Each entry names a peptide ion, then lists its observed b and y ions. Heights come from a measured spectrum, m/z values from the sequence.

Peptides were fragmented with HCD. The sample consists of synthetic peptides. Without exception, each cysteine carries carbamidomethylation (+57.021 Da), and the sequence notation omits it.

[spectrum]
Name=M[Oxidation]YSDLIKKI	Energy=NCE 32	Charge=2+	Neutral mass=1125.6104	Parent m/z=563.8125
MZ	rel_int	label
132.102	12	y1
260.197	100	y2
311.106	44	b2
388.292	64	y3
398.138	15	b3
490.295	5	y8^2+
498.265	14	b8^2+
501.376	17	y4
513.165	28	b4
614.460	12	y5
626.249	30	b5
729.487	21	y6
816.519	80	y7
979.582	18	y8

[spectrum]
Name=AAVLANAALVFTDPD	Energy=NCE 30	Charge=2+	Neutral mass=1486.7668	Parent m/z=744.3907
MZ	rel_int	label
134.045	3	y1
231.098	100	y2
242.150	5	b3
346.124	14	y3
355.234	4	b4
426.271	3	b5
540.314	4	b6
594.241	3	y5
611.351	7	b7
682.388	6	b8
795.472	7	b9

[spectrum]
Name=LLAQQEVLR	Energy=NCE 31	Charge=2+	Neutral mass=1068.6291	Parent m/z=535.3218
MZ	rel_int	label
175.119	13	y1
227.175	40	b2
288.203	9	y2
298.213	8	b3
386.719	7	y6^2+
387.271	6	y3
422.238	9	y7^2+
478.780	6	y8^2+
516.314	12	y4
644.373	32	y5
772.431	21	y6
843.468	100	y7

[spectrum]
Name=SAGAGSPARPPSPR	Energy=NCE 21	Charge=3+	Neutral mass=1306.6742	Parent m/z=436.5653
MZ	rel_int	label
159.076	15	b2
175.119	1	y1
216.098	5	b3
272.172	1	y2
277.158	1	y5^2+
287.135	3	b4
344.156	1	b5
355.209	1	y6^2+
359.204	1	y3
390.727	1	y7^2+
439.254	9	y8^2+
456.257	1	y4
482.770	4	y9^2+
511.281	29	y10^2+
546.799	9	y11^2+
553.309	1	y5
575.310	100	y12^2+
610.828	3	y13^2+
755.379	1	b9

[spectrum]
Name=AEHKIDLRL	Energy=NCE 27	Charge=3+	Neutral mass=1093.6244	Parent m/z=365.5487
MZ	rel_int	label
132.102	1	y1
201.087	16	b2
201.147	1	y3^2+
233.624	1	b4^2+
288.203	24	y2
290.166	3	b5^2+
315.203	1	y5^2+
338.146	8	b3
347.680	3	b6^2+
379.250	16	y6^2+
401.287	83	y3
447.780	100	y7^2+
466.241	7	b4
482.272	1	b8^2+
512.301	17	y8^2+
516.314	54	y4
579.325	2	b5
629.398	42	y5
694.352	1	b6
757.493	34	y6

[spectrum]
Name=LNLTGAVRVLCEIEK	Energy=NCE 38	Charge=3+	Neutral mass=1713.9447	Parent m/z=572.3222
MZ	rel_int	label
147.113	46	y1
228.134	100	b2
276.155	45	y2
341.218	6	b3
389.239	24	y3
442.266	1	b4
518.282	11	y4
523.787	2	y8^2+
573.321	3	y9^2+
608.840	5	y10^2+
637.350	46	y11^2+
678.313	9	y5
687.874	45	y12^2+
744.416	34	y13^2+
791.397	4	y6
801.438	18	y14^2+
890.465	5	y7
924.562	2	b9
1046.566	3	y8
1145.635	3	y9
1216.672	1	y10
1273.693	7	y11
1326.720	3	b12
1374.741	6	y12

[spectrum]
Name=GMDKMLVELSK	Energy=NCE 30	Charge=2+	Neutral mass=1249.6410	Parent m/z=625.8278
MZ	rel_int	label
147.113	36	y1
189.069	21	b2
234.145	74	y2
304.096	12	b3
347.229	40	y3
432.191	14	b4
452.717	5	b8^2+
474.283	38	y8^2+
476.271	40	y4
531.797	51	y9^2+
552.775	2	b10^2+
563.232	32	b5
575.340	39	y5
597.317	22	y10^2+
676.316	27	b6
688.424	74	y6
775.384	24	b7
819.464	100	y7
904.427	28	b8
947.559	22	y8
1017.511	16	b9
1062.586	33	y9
1104.543	8	b10